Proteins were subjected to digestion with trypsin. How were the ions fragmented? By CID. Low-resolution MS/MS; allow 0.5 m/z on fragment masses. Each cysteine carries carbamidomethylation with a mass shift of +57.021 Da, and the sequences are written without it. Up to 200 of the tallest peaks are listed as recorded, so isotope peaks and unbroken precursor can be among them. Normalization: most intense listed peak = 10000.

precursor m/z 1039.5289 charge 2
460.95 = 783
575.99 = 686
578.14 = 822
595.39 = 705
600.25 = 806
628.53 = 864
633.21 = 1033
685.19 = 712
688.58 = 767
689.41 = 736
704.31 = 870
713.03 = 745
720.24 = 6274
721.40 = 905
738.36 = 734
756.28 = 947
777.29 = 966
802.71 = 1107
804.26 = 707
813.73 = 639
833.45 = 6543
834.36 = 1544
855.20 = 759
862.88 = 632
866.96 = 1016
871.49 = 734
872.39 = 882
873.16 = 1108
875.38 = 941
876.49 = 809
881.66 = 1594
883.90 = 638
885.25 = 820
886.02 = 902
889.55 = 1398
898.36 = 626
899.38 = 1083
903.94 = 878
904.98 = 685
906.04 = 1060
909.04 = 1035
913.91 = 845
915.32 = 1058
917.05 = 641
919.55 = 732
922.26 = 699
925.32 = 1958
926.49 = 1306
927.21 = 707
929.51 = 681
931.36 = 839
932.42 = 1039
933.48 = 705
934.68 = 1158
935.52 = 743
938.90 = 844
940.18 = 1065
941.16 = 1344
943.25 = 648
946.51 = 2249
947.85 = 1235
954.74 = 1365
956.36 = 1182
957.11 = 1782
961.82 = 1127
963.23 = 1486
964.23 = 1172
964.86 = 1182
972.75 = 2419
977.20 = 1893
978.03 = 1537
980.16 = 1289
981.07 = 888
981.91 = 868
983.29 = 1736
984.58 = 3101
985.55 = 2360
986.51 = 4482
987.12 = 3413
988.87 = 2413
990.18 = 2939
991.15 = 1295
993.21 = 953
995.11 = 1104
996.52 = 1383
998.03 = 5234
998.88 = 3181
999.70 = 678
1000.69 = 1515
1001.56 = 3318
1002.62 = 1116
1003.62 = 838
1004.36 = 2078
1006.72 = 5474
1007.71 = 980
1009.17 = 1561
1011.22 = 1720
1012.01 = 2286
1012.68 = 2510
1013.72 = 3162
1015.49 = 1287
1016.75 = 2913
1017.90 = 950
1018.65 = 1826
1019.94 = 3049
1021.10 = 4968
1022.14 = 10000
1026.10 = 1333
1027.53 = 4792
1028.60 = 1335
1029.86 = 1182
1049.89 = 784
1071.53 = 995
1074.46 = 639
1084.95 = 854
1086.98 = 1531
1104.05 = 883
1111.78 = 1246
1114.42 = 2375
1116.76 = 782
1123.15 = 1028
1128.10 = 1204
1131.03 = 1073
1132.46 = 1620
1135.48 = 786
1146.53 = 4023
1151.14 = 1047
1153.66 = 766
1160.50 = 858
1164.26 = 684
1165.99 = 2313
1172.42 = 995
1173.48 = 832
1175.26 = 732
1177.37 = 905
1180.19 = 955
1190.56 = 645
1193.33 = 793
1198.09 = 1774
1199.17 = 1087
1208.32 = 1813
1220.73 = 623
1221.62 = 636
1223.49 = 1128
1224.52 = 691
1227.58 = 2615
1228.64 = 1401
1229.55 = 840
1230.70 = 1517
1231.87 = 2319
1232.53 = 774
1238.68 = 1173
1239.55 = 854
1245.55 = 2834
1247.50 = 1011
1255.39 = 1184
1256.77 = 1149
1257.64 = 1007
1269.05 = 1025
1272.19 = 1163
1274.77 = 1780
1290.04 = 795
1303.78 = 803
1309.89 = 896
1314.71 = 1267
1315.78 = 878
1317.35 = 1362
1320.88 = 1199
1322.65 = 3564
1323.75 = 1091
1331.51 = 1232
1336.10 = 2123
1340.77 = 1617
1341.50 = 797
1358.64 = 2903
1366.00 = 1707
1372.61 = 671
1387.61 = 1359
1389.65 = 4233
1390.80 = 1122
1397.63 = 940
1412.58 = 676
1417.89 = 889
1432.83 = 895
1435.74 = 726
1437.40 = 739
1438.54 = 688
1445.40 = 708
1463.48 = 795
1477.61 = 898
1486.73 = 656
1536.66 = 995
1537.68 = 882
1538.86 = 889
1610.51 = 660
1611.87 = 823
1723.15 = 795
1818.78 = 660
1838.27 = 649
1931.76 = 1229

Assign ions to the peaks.
633.21: y5, 720.24: y6, 833.45: y7, 946.51: y8, 1146.53: y10, 1389.65: y12, 1536.66: y13, 804.26: b7, 932.42: b8, 1132.46: b10, 1245.55: b11, 1358.64: b12, 1818.78: b16, 929.51: y8-NH3, 1015.49: y9-H2O, 1372.61: y12-NH3, 915.32: b8-NH3, 1027.53: b9-H2O, 1227.58: b11-H2O, 721.40: y6 iso1, 834.36: y7 iso1, 933.48: b8 iso1, 1028.60: b9-H2O iso1, 1228.64: b11-H2O iso1, 1390.80: y12 iso1, 1537.68: y13 iso1

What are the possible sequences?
{"LLEDAFDQLSLLSEEDLK": 0.99}

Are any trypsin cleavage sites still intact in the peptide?
None.

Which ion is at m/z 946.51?
The peak at m/z 946.51 is assigned to y8, which represents the last 8 residues (LLSEEDLK), charge 1+.